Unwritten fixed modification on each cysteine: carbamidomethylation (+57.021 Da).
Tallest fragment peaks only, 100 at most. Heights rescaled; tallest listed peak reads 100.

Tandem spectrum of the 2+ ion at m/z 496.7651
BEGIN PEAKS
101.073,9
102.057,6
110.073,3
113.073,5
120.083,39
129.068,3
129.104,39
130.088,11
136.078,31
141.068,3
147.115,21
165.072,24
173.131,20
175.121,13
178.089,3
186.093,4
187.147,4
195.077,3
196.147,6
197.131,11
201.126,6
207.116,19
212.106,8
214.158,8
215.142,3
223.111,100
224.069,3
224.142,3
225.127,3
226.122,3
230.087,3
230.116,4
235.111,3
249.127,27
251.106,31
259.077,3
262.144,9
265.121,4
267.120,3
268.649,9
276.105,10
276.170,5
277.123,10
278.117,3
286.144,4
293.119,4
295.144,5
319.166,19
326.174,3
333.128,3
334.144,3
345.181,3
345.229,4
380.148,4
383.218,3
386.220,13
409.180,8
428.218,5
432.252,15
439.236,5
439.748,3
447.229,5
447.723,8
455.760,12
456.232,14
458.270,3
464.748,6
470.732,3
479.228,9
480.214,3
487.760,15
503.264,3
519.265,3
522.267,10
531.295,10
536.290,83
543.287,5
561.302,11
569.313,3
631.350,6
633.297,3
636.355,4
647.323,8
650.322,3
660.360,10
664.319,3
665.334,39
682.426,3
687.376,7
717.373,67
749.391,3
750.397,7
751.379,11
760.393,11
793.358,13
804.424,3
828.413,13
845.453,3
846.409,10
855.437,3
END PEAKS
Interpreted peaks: {"a1": 101.073, "y1-H2O": 129.104, "y1-NH3": 130.088, "y1": 147.115, "a2": 214.158, "b2-H2O": 224.142, "b2-NH3": 225.127, "y2": 262.144, "b3-NH3": 326.174, "y3-CH4SO": 345.181, "y3": 409.180, "y4-CH4SO": 458.270, "prec-H2O++": 487.760, "y4": 522.267, "y5-NH3": 633.297, "y5": 650.322, "y6-CH4SO": 687.376, "y6": 751.379, "b7-H2O": 828.413, "b7": 846.409}
Assignment: QLTQIM(+15.99)DK
P(correct): 90%
Modified residues: oxidation on M6
Precursor mass error: +14.9 ppm
Matched intensity: 18%
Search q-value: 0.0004
Source protein: 16S rRNA (Guanine(966)-N(2))-methyltransferase RsmD (rsmD, A0AAW9K7Z3)
Position in protein: 145-152
Taxon: Carnobacterium maltaromaticum
Stretches of unproven order: Q1-L2

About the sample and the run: Experimental condition: material: bacterial cells; medium: meat simulation medium; time: exponential growth phase. Proteins were proteolysed with trypsin. Spectra from Q Exactive HF-X, fragmentation method HCD.